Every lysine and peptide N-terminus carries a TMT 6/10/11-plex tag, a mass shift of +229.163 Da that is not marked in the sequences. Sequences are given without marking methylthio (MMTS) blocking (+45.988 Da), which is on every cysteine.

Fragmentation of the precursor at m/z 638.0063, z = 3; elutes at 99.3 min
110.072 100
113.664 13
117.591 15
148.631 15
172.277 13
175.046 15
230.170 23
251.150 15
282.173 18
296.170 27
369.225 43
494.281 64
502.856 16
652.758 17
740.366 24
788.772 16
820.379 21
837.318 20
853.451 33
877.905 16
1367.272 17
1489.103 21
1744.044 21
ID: YTPPPHHLGQGEPRP, 0.90
Calculated mass: 1910.9954 Da | Bond coverage: 4 of 14 | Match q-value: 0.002 | Neutral mass: 1910.997 Da
Peaks accounted for: {"y_3": 369.225, "y_7": 740.366, "y_8": 853.451, "b_2": 494.281, "int HL": 251.150, "Imm-H": 110.072, "intact tag": 230.170}

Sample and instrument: Taxonomy: Oryctolagus cuniculus. Sample conditions: strain: New Zealand White; material: left ventricular myocardium; tmt channels: daunorubicin-treated and saline control, 3 animals each. The digest was prepared with trypsin. Measured on Q Exactive (HCD).